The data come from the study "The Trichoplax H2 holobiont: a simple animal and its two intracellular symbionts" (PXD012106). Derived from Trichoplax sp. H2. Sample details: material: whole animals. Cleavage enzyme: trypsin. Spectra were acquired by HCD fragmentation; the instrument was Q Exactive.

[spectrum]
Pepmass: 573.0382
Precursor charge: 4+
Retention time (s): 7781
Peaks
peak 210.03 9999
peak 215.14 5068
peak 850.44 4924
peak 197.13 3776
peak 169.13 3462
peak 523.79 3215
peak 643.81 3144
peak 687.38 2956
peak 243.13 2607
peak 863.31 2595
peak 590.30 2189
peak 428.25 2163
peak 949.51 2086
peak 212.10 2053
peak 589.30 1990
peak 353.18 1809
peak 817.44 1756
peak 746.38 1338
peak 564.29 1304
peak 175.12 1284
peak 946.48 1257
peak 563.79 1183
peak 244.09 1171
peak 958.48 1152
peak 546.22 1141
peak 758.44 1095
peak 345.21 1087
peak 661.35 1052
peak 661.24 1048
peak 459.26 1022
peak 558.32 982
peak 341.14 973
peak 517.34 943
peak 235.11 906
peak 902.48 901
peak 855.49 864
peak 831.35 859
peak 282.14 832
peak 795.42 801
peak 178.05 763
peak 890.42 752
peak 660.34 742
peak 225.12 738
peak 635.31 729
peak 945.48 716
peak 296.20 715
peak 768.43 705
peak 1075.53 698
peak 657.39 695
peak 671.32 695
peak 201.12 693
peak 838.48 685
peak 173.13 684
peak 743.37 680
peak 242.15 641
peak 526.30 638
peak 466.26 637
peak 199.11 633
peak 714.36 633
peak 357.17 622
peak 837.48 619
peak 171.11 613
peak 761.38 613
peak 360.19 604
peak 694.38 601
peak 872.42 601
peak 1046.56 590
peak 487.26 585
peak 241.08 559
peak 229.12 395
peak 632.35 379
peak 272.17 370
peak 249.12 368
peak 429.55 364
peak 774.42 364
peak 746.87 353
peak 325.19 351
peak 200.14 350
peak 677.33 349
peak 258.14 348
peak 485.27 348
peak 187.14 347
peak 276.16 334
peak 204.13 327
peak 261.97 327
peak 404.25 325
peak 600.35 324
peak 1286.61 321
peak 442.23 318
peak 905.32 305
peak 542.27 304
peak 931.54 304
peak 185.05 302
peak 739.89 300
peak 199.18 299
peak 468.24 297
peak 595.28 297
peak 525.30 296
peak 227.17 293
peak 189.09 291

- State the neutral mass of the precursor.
  By the relation M = (m/z − 1.00728) × 4, M is 2288.124 Da.

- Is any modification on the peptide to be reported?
  The answer is no.

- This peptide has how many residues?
  Residue count: 19.

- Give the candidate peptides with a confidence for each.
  {"IEEFKDQLPNEEANDLKEK": "near certain"}

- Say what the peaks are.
  215.14 = a2+, 225.12 = b2-H2O+, 243.13 = b2+, 258.14 = y2-H2O+, 276.16 = y2+, 404.25 = y3+, 429.55 = y11+++, 517.34 = y4+, 542.27 = b9-NH3++, 595.28 = y10++, 632.35 = y5+, 635.31 = y11-NH3++, 643.81 = y11++, 817.44 = y7+, 872.42 = b7-H2O+, 890.42 = b7+, 946.48 = y8+, 1075.53 = y9+, 1286.61 = y11+
Probable second peptide in the scan: VPVYSLTNPR, 2+, precursor 573.32. Ions: 175.12 = y1+, 197.13 = b2+, 272.17 = y2+, 296.20 = b3+, 459.26 = b4+, 487.26 = y4+, 600.35 = y5+, 687.38 = y6+, 850.44 = y7+, 949.51 = y8+, 1046.56 = y9+